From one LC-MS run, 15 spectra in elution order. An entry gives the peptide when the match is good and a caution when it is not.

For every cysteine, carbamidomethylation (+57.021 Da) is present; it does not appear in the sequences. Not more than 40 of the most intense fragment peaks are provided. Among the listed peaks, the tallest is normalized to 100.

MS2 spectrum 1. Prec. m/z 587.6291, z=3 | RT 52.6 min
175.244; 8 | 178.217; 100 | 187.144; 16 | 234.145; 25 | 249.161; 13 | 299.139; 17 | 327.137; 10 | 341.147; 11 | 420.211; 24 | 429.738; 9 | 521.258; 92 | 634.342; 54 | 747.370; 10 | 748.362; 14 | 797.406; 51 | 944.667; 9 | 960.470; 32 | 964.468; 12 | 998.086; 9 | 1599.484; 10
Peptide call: ETQK(+114.04)SIYYITGESK - highly likely
Calculated mass: 1759.8628 Da | Error: +1.5 ppm | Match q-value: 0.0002 | Protein match: Heat shock protein HSP 90-beta (HSP90AB1, P08238) | Taxon: Homo sapiens | Measured neutral mass: 1759.865 Da
Peak annotations: 234.145 y2, 420.211 y4, 521.258 y5, 634.342 y6, 797.406 y7, 960.470 y8, 964.468 b7, 341.147 b3-H2O, 299.139 internal YY-CO, 327.137 internal YY

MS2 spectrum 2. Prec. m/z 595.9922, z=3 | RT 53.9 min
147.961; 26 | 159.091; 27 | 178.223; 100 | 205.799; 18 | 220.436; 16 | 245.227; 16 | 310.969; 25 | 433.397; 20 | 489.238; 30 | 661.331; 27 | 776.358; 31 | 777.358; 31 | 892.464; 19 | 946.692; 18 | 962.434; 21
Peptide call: K(+114.04)IKLQVWDTAGQER - about even or KIK(+114.04)LQVWDTAGQER - less likely
Protein match: Ras-related protein Rab-13 (RAB13, P51153) | Taxon: Homo sapiens | Measured neutral mass: 1784.955 Da
Peak annotations for the first candidate: 489.238 y4, 661.331 y6, 776.358 y7, 962.434 y8, 159.091 Imm-W

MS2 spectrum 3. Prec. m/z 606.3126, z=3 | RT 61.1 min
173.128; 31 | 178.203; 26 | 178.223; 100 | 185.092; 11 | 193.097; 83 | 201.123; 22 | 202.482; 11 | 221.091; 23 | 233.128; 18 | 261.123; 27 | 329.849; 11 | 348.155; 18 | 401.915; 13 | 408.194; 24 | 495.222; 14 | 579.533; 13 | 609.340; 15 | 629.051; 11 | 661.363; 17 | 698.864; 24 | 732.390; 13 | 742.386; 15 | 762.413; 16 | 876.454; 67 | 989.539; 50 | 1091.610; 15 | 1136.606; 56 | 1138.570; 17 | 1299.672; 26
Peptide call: GYISPYFINTSK(+114.04)GQK - highly likely or GYISPYFINTSKGQK(+114.04) - less likely
Calculated mass: 1815.9155 Da | Error: +0.2 ppm | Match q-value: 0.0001 | Protein match: 60 kDa heat shock protein, mitochondrial (HSPD1, P10809) | Taxon: Homo sapiens | Measured neutral mass: 1815.916 Da
Peak annotations for the first candidate: 661.363 y5, 762.413 y6, 876.454 y7, 989.539 y8, 1136.606 y9, 1299.672 y10, 698.864 y11^2, 742.386 y12^2, 221.091 b2, 1138.570 b10-H2O, 193.097 a2, 173.128 internal IS-CO, 185.092 internal SP, 201.123 internal IS, 233.128 internal PY-CO, 261.123 internal PY, 348.155 internal SPY, 408.194 internal PYF, 495.222 internal SPYF

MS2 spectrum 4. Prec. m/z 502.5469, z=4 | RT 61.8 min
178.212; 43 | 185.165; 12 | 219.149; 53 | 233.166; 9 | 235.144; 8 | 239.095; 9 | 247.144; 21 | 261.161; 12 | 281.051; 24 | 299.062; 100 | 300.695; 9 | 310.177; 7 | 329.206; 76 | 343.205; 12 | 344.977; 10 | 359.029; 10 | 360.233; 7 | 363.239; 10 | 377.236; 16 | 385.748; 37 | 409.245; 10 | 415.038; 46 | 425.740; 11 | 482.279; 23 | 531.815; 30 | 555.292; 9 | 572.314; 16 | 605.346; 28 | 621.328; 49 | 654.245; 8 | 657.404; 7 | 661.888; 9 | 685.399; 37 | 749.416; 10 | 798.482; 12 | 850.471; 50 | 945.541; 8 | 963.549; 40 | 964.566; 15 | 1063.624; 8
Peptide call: K(+114.04)SKNILFVITKPDVYK - about even or KSK(+114.04)NILFVITKPDVYK - about even
Measured neutral mass: 2006.158 Da
Peak annotations for the first candidate: 310.177 y2, 409.245 y3, 621.328 y5, 749.416 y6, 850.471 y7, 425.740 y7^2, 963.549 y8, 482.279 y8^2, 531.815 y9^2, 605.346 y10^2, 661.888 y11^2, 572.314 b4, 685.399 b5, 343.205 b5^2, 798.482 b6, 945.541 b7, 555.292 b4-NH3, 657.404 a5

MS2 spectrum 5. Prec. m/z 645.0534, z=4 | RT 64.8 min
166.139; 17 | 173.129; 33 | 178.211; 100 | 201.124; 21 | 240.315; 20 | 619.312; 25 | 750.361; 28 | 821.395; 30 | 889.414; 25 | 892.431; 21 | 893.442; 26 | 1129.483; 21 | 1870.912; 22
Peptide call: VTGEADVEFATHEEAVAAMSK(+114.04)DR - about even
Measured neutral mass: 2576.184 Da
Peak annotations: 619.312 y4, 750.361 y5, 821.395 y6, 892.431 y7, 201.124 b2, 173.129 a2

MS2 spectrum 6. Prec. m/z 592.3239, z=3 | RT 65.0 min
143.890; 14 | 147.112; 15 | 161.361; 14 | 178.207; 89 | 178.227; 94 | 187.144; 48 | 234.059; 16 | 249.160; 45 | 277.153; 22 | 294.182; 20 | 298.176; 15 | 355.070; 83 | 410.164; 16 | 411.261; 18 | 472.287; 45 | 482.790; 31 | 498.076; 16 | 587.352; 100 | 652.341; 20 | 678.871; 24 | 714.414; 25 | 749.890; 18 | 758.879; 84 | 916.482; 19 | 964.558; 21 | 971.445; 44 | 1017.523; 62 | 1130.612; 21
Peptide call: YIAPTVLTDVDPK(+114.04)TK - highly likely
Calculated mass: 1773.9513 Da | Error: -0.8 ppm | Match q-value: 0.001 | Protein match: Aldehyde dehydrogenase family 3 member A2 (ALDH3A2, P51648) | Taxon: Homo sapiens | Measured neutral mass: 1773.950 Da
Peak annotations: 147.112 y1, 587.352 y4, 294.182 y4^2, 916.482 y7, 1017.523 y8, 1130.612 y9, 277.153 b2, 472.287 y3-H2O, 249.160 a2, 298.176 internal PTV, 411.261 internal PTVL

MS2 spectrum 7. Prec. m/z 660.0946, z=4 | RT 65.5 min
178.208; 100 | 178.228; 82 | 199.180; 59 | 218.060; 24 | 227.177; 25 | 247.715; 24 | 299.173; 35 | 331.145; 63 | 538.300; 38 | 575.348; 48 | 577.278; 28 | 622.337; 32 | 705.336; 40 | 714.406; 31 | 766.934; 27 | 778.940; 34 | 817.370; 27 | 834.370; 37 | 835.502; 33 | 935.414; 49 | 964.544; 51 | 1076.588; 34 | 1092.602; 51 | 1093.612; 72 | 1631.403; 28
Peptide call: LGQIQK(+114.04)VHPAIQQFTEQEICR - highly likely
Calculated mass: 2636.3493 Da | Error: -0.0 ppm | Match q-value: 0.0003 | Protein match: DNA replication ATP-dependent helicase/nuclease DNA2 (DNA2, P51530) | Taxon: Homo sapiens | Measured neutral mass: 2636.349 Da
Peak annotations: 577.278 y4, 705.336 y5, 834.370 y6, 935.414 y7, 299.173 b3, 714.406 b12^2, 538.300 internal PAIQQ

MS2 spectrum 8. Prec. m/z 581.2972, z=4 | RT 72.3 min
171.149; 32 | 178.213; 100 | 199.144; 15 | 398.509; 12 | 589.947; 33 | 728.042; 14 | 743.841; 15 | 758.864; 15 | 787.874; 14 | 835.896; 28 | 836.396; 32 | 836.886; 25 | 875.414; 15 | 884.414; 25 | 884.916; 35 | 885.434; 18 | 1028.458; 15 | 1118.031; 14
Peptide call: VVVSGLPPSGSWQDLK(+114.04)DHMR - about even
Measured neutral mass: 2321.160 Da
Peak annotations: 743.841 y11^2, 835.896 y13^2, 884.414 y14^2, 589.947 y14^3, 199.144 b2, 875.414 y14-H2O^2, 171.149 a2, 836.396 y13^2 13C, 884.916 y14^2 13C

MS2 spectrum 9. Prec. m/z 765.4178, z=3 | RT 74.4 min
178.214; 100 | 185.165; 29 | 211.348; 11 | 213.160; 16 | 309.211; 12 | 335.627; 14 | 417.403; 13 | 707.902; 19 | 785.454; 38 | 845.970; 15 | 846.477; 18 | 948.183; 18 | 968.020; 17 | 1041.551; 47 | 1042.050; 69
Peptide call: LVFDEYLKTTGK(+114.04)PIEASIR - about even or LVFDEYLK(+114.04)TTGKPIEASIR - about even
Protein match: Annexin A6 (ANXA6, P08133) | Taxon: Homo sapiens | Measured neutral mass: 2293.232 Da
Peak annotations for the first candidate: 785.454 y7, 707.902 y12^2, 845.970 y14^2, 968.020 y16^2, 1041.551 y17^2, 213.160 b2, 185.165 a2, 846.477 y14^2 13C, 1042.050 y17^2 13C

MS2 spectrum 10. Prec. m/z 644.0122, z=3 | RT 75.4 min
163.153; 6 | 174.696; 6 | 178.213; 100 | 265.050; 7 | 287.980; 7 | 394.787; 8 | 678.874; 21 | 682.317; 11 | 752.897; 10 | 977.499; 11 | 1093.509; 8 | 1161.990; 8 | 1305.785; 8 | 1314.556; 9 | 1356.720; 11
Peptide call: NQALFPACVLK(+114.04)NAELK - about even or NQALFPACVLKNAELK(+114.04) - less likely
Measured neutral mass: 1929.015 Da
Peak annotations for the first candidate: 678.874 y11^2, 1356.720 b11

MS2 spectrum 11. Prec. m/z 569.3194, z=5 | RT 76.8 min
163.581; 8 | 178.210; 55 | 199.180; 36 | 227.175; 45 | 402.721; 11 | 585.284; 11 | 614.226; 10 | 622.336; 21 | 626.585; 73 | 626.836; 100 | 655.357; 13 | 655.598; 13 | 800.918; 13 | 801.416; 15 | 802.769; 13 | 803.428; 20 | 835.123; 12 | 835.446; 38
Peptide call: LLLPGELAKHAVSEGTK(+114.04)AVTKYTSSK - about even or LLLPGELAKHAVSEGTKAVTK(+114.04)YTSSK - less likely
Measured neutral mass: 2841.561 Da
Peak annotations for the first candidate: 585.284 y5, 800.918 y14^2, 802.769 y22^3, 835.123 y23^3, 227.175 b2, 655.357 y11-H2O^2, 199.180 a2, 801.416 y14^2 13C

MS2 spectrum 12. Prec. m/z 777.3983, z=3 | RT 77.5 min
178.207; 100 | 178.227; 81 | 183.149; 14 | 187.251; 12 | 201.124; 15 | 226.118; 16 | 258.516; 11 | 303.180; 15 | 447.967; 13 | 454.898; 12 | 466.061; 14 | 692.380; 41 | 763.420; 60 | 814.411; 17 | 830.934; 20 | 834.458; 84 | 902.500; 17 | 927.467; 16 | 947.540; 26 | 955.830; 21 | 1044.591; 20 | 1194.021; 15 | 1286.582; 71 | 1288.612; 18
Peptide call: TVLEHYALEDDPLAAFK(+114.04)QR - highly likely
Calculated mass: 2329.1703 Da | Error: +1.2 ppm | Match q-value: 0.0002 | Protein match: Mitochondrial import inner membrane translocase subunit TIM50 (TIMM50, Q3ZCQ8) | Taxon: Homo sapiens | Measured neutral mass: 2329.173 Da
Peak annotations: 303.180 y2, 692.380 y4, 763.420 y5, 834.458 y6, 947.540 y7, 1044.591 y8, 201.124 b2, 814.411 b7, 1286.582 b11

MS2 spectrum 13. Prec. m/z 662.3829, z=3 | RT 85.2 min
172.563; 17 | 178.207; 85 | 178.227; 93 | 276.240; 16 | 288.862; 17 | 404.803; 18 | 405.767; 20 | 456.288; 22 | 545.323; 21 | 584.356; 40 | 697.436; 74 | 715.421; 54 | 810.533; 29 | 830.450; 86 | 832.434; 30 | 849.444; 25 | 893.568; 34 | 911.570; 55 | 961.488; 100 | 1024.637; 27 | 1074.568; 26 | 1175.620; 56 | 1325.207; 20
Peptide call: RIVSQLLTLMDGLK(+114.04)QR - almost certain
Calculated mass: 1984.1252 Da | Error: +0.9 ppm | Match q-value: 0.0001 | Protein match: Transitional endoplasmic reticulum ATPase (VCP, P55072) | Taxon: Homo sapiens | Measured neutral mass: 1984.127 Da
Peak annotations: 545.323 y3, 715.421 y5, 830.450 y6, 961.488 y7, 1074.568 y8, 1175.620 y9, 456.288 b4, 584.356 b5, 697.436 b6, 810.533 b7, 405.767 b7^2, 911.570 b8, 1024.637 b9, 893.568 b8-H2O

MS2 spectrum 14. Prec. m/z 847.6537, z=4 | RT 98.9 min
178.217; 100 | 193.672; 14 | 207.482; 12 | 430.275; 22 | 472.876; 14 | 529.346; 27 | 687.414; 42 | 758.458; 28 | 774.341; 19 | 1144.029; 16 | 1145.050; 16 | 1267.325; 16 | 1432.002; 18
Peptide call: (+42.01)-MDDKELIEYFKSQMK(+114.04)EDPDMASAVAAIR - less likely or (+42.01)-MDDKELIEYFK(+114.04)SQMKEDPDMASAVAAIR - less likely
Measured neutral mass: 3386.586 Da
Peak annotations for the first candidate: 430.275 y4, 529.346 y5, 687.414 y7, 758.458 y8, 774.341 b6, 1144.029 b17^2

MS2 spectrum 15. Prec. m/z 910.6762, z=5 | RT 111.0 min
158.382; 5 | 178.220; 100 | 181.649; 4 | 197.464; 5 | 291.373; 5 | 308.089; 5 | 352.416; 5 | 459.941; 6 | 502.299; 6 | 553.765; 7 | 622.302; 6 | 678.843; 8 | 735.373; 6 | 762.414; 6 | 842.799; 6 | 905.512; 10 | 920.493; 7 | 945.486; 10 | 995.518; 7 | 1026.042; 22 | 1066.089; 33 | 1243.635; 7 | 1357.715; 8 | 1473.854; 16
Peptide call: MLAEDELRDAVLLVFANK(+114.04)QDLPNAMNAAEITDKLGLHSLR - about even
Measured neutral mass: 4548.345 Da
Peak annotations: 920.493 y17^2, 1026.042 y19^2, 945.486 y25^3, 622.302 b11^2, 678.843 b12^2, 735.373 b13^2

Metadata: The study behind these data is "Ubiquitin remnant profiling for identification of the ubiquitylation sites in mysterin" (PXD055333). The biological source of the sample is Homo sapiens. Recorded for this sample: strain: HEK293T; material: cells; genotype: mysterin RING finger and RZ finger mutant (H4014N/H4509A) overexpression; extract: K-ε-GG ubiquitin remnant peptide enrichment. Proteins were proteolysed with trypsin. Tandem mass spectra were obtained on Orbitrap Fusion Lumos by means of HCD fragmentation.